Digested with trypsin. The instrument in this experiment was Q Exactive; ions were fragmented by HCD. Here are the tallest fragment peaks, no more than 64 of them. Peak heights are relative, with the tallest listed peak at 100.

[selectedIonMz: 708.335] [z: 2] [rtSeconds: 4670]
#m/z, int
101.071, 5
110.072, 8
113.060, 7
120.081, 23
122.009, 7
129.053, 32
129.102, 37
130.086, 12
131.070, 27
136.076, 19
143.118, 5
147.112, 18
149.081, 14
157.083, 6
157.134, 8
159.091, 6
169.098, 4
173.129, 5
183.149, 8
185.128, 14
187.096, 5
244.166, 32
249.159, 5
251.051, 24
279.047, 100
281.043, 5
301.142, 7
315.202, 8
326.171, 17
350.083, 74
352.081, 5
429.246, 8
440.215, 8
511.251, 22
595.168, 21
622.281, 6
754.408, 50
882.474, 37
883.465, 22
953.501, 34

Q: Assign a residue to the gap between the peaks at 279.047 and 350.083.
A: Difference 71.036, in line with alanine (A) (residue mass 71.037).

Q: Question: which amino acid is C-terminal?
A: K, that is, lysine.

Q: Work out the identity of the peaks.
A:
147.112  y1
244.166  y2
315.202  y3
429.246  y4
754.408  y7
882.474  y9
953.501  y10
279.047  b2
350.083  b3
129.102  y1-H2O
130.086  y1-NH3
122.009  a1
251.051  a2
157.134  int. AL-CO
169.098  int. AP
185.128  int. AL
326.171  int. PLD
440.215  int. PLDN
511.251  int. PLDNA

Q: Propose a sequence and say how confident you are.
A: C(+45.99)EALAGAPLDNAPK, firm, 99%

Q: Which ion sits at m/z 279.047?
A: Ion: b2. m/z: 279.047. Corresponds to the first 2 residues (CE), charge 1+.

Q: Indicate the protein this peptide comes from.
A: Large ribosomal subunit protein bL12m (MRPL12, P52815), residues 45 to 58.

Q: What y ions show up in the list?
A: y1, y2, y3, y4, y7, y9 and y10.

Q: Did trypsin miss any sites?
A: It has none.